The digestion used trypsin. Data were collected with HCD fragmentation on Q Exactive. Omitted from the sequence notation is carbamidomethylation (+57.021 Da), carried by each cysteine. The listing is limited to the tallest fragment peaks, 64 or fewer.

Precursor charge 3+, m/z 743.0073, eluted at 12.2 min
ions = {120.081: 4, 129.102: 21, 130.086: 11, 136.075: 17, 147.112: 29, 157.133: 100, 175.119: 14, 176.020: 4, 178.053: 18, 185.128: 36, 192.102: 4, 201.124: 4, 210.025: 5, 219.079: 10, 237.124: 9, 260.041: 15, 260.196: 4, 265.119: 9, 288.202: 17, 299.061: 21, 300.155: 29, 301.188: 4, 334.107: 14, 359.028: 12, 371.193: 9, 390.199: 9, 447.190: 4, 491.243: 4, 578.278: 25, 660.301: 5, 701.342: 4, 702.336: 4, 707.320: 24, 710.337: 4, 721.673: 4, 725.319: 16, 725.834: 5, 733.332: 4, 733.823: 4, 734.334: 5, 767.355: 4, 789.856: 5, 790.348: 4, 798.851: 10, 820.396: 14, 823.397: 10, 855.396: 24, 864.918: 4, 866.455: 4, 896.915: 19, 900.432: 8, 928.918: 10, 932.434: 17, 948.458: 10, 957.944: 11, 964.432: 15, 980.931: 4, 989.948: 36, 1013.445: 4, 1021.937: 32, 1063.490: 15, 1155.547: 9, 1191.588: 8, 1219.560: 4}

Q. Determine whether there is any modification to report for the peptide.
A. Yes; oxidation on M5 and oxidation on M9.

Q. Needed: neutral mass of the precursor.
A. Result 2226.000 Da; calc: (m/z − 1.00728) × 3.

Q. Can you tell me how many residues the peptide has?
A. 20 amino acid residues.

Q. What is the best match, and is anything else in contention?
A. ALDAM[+15.9949]LEEM[+15.9949]KDQLESTGGEK - 0.99

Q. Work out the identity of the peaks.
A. 147.112 [y1], 390.199 [y4], 491.243 [y5], 578.278 [y6], 707.320 [y7], 820.396 [y8], 948.458 [y9], 1063.490 [y10], 1191.588 [y11], 734.334 [y13 2+], 798.851 [y14 2+], 855.396 [y15 2+], 928.918 [y16 2+], 964.432 [y17 2+], 1021.937 [y18 2+], 185.128 [b2], 300.155 [b3], 371.193 [b4], 129.102 [y1-H2O], 130.086 [y1-NH3], 237.124 [y5-H2O 2+], 702.336 [y13-CH4SO 2+], 725.319 [y13-H2O 2+], 725.834 [y13-NH3 2+], 789.856 [y14-H2O 2+], 790.348 [y14-NH3 2+], 823.397 [y15-CH4SO 2+], 896.915 [y16-CH4SO 2+], 932.434 [y17-CH4SO 2+], 989.948 [y18-CH4SO 2+], 1013.445 [y18-NH3 2+], 157.133 [a2], 721.673 [precursor-CH4SO 3+], 219.079 [int(AM[+15.9949])], 334.107 [int(DAM[+15.9949])], 447.190 [int(LDAM[+15.9949])]

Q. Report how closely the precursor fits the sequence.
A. The theoretical value, m/z 743.0083, yields a relative error of -1.4 ppm.

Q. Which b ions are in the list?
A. b2, b3 and b4.